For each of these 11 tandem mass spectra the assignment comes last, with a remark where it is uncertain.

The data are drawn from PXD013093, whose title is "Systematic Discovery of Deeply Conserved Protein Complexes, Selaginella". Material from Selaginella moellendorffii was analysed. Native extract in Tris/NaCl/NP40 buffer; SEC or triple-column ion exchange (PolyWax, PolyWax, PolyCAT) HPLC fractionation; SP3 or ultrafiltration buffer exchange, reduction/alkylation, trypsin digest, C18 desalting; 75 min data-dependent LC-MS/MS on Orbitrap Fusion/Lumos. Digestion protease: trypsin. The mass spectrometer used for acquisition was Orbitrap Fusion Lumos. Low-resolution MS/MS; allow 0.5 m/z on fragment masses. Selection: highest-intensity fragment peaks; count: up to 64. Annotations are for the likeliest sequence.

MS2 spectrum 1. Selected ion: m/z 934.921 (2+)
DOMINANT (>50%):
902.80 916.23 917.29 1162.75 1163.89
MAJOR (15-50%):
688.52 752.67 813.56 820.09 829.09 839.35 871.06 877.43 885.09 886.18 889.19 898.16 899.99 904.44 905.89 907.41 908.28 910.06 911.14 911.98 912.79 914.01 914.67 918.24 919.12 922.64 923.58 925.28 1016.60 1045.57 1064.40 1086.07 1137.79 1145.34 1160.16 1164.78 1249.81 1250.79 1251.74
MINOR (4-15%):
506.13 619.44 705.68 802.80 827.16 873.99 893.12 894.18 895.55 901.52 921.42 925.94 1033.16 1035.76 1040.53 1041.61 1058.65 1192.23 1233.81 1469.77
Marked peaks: 1162.75 y10, 1249.81 y11, 1469.77 y13, 885.09 y16++, 619.44 b6, 688.52 b7-H2O or y6-H2O, 925.28 p-H2O++, 1250.79 y11 isotope
Candidate: VLGEGYSPDDEEDMAIK selected as M+1 [40%]

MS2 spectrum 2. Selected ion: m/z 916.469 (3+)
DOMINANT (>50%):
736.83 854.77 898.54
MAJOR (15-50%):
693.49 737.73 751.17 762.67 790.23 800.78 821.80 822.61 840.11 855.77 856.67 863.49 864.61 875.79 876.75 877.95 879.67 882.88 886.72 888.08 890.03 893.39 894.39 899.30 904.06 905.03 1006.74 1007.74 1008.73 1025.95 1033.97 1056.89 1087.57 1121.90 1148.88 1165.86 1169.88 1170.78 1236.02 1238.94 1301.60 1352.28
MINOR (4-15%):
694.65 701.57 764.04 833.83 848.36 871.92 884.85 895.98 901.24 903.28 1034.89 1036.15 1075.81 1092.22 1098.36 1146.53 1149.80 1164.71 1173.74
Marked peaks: 863.49 y7, 1033.97 y9, 1148.88 y10, 790.23 y14++, 871.92 y15++, 762.67 b7, 1006.74 b9, 1169.88 b10, 751.17 b13++, 800.78 b14++, 886.72 b16++, 1056.89 b19++, 1165.86 b20++, 1301.60 b23++, 864.61 y7 isotope, 1034.89 y9 isotope, 1149.80 y10 isotope, 1170.78 b10 isotope
Candidate: HGLDLLIEDYPYAVDGLNLW[+31.9898]SALK [30%]

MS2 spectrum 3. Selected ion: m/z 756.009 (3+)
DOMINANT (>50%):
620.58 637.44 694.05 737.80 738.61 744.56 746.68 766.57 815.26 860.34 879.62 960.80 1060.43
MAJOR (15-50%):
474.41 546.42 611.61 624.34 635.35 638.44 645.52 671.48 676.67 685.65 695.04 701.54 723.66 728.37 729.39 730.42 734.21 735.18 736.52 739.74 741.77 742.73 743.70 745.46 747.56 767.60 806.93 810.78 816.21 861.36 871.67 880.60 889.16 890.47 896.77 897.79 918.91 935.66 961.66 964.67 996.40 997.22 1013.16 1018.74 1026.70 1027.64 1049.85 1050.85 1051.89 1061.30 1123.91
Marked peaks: 474.41 y4, 637.44 y5, 879.62 y7, 1026.70 y8, 964.67 b8, 620.58 b10++, 694.05 b11++, 815.26 b13++, 896.77 b14++, 960.80 b15++, 996.40 b16++, 1060.43 b17++, 611.61 b10-H2O++, 766.57 y6 or y12++, 638.44 y5 isotope, 880.60 y7 isotope, 1027.64 y8 isotope
Candidate: FRGEEDDDFQFLEYQAQK selected as M+1 [95%]

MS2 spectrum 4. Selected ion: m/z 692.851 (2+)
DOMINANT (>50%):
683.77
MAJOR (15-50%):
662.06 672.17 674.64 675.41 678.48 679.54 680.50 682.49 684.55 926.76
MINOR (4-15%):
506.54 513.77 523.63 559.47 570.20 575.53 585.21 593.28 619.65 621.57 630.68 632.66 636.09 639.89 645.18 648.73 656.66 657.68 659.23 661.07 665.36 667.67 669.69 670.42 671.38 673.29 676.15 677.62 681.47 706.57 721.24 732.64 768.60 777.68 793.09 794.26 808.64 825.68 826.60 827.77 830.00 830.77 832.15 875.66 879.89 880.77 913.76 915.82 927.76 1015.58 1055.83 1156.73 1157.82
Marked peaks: 506.54 y4, 621.57 y5, 678.48 y6, 825.68 y7, 926.76 y8, 1055.83 y9, 1156.73 y10, 559.47 b5, 706.57 b6, 808.64 y7-NH3, 683.77 p-H2O++, 927.76 y8 isotope
Candidate: INTETFGDAFLR selected as M+1 [99%]

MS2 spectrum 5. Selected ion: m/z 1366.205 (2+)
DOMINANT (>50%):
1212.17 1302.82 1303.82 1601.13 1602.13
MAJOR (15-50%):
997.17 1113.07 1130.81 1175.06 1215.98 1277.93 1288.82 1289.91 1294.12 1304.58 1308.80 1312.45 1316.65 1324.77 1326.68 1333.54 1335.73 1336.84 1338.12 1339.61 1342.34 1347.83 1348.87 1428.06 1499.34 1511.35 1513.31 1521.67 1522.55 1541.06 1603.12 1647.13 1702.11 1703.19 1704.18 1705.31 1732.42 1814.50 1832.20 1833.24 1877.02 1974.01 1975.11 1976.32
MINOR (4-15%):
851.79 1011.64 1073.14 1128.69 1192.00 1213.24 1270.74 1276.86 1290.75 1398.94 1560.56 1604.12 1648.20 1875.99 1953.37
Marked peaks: nothing assigned
Candidate: unassigned

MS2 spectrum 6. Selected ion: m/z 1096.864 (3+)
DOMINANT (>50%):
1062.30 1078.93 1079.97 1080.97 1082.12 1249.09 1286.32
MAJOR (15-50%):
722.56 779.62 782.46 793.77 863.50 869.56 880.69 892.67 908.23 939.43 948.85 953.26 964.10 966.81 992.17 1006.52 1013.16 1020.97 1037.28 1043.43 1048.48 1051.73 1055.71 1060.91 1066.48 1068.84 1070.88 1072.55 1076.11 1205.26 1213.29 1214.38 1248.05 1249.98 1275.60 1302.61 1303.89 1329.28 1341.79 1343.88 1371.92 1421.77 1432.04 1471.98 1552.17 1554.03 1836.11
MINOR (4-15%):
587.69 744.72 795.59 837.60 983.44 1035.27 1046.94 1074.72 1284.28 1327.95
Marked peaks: 722.56 y6, 880.69 y8, 1043.43 y9, 1213.29 y23++, 1249.09 y24++, 863.50 b8, 869.56 b17++, 1020.97 b20++, 1248.05 b24++, 1421.77 b27++ or b14-H2O
Candidate: EFMEALAAGADVSM[+15.9949]IGQFGVGFYSAYLVAEK selected as M+1 [85%]

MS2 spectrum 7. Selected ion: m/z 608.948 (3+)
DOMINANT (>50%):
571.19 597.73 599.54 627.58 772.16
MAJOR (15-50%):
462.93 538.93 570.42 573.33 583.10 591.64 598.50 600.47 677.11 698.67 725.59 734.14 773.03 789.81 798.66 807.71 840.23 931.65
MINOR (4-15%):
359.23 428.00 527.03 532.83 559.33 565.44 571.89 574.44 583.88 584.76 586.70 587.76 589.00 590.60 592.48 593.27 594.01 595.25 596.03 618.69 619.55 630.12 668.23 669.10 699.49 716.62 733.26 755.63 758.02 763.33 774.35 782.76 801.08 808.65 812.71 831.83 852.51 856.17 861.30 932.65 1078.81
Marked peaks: 428.00 y7++, 630.12 y10++, 698.67 y11++, 772.16 y12++, 807.71 y13++, 538.93 y13+++, 856.17 y14++, 571.19 y14+++, 782.76 b13++, 840.23 b14++
Candidate: NPAFHGW[+31.9898]EVHEQVDK [85%]

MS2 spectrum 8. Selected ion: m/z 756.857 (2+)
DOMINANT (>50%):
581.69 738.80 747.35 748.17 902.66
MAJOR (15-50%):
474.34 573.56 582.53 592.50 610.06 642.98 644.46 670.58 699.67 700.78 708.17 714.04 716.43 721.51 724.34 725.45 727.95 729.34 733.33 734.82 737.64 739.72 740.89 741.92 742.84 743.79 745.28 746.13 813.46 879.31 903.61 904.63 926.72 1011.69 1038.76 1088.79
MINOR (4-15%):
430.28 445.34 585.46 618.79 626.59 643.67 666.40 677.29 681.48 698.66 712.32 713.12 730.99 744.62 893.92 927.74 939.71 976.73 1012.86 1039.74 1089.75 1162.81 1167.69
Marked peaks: 474.34 y4, 573.56 y5, 644.46 y6, 902.66 y8, 1088.79 y10, 1038.76 b9, 1167.69 b10, 592.50 b5-H2O, 721.51 b6-H2O, 747.35 p-H2O++, 1039.74 b9 isotope, 1089.75 y10 isotope
Candidate: FEM[+15.9949]SVEEAVELGR selected as M+1 [60%]; alternatively YEMSVEEAVELGR selected as M+1 [35%]
More than one peptide fits the precursor and some of the fragments.

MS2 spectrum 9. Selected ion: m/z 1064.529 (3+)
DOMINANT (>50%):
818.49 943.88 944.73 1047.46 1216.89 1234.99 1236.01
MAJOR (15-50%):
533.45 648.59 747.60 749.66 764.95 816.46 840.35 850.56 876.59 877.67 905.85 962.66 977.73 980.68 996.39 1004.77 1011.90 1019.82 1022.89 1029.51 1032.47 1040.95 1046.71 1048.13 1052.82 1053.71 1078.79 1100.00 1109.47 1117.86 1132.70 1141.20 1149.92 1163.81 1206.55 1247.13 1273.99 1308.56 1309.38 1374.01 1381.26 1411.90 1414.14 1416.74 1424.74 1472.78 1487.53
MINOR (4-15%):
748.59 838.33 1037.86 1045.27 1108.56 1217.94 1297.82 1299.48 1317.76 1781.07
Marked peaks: 533.45 y5, 648.59 y6, 747.60 y7, 876.59 y8, 977.73 y9, 1078.79 y10, 1411.90 y13, 1236.01 y22++, 850.56 b8, 1234.99 b12, 1781.07 b16, 1132.70 y11-NH3, 1308.56 y23-H2O++, 1004.77 b10-H2O, 1117.86 b11-H2O, 1216.89 b12-H2O, 1149.92 y11 or b21-H2O++, 748.59 y7 isotope, 877.67 y8 isotope, 1217.94 b12-H2O isotope
Candidate: LTGSTVYQTALVDQW[+3.9949]IDFATTEVDTSLGR [35%]

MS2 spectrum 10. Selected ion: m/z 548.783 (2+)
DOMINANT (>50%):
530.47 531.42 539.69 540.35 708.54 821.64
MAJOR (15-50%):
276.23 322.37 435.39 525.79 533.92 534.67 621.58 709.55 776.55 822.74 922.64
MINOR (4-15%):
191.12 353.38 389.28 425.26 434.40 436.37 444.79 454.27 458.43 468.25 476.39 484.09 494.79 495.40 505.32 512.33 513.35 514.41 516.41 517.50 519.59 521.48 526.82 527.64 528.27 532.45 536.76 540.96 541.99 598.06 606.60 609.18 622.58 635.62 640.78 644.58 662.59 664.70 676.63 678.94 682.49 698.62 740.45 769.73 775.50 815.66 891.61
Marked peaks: 322.37 y2, 435.39 y3, 621.58 y4, 708.54 y5, 821.64 y6, 276.23 b2, 389.28 b3, 476.39 b4, 662.59 b5, 775.50 b6, 922.64 b7, 458.43 b4-H2O, 644.58 b5-H2O, 539.69 p-H2O++, 436.37 y3 isotope, 622.58 y4 isotope, 709.55 y5 isotope, 822.74 y6 isotope
Candidate: GW[+31.9898]LSWLFR [90%]

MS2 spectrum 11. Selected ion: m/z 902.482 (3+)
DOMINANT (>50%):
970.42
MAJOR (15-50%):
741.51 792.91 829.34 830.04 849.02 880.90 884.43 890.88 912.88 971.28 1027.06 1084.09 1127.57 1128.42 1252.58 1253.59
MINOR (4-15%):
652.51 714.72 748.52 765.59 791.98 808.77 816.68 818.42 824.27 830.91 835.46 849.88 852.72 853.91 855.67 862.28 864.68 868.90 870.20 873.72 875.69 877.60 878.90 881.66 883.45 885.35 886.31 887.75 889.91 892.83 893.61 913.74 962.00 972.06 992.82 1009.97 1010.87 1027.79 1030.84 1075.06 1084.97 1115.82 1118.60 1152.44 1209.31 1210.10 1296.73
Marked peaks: 792.91 y16++, 849.02 y17++, 884.43 y18++, 912.88 y19++, 970.42 y20++, 1027.06 y21++, 1084.09 y22++, 1127.57 y23++, 1209.31 y24++, 1252.58 y25++, 864.68 y26+++
Candidate: LSSYSNIDGAITGTN[+0.9840]GLKPTVLAPGEK selected as M+1 [60%]